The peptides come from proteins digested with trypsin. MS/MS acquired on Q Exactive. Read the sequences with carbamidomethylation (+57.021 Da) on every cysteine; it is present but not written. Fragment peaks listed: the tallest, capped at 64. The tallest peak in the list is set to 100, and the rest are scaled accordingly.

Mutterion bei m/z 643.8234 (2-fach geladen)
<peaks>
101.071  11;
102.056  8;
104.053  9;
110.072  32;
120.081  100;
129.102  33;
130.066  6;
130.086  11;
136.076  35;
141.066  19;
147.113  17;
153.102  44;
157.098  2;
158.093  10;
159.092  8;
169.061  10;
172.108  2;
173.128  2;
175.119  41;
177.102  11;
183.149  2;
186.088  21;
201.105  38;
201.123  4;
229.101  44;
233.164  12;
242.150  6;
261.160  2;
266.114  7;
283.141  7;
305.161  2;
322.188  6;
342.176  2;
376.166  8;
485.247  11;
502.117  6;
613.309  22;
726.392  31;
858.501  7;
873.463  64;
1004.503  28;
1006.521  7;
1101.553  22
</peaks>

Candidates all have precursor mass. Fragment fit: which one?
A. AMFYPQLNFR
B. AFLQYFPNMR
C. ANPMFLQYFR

Option: C; peptide: ANPMFLQYFR. The number of matched b and y ions is 2 for A, 1 for B and 10 for C.

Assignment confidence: very strong, 99%
Annotation:
120.08  imm. F
873.46  y6
229.10  internal-PM
175.12  y1
201.11  internal-PM-CO
136.08  imm. Y
726.39  y5
1004.50  y7
1101.55  y8
613.31  y4
186.09  b2
233.16  internal-FL-CO
101.07  imm. Q
485.25  y3
169.06  b2-NH3
158.09  a2
104.05  imm. M
376.17  internal-PMF
283.14  b3
266.11  b3-NH3
242.15  internal-LQ
322.19  y2
305.16  y2-NH3
261.16  internal-FL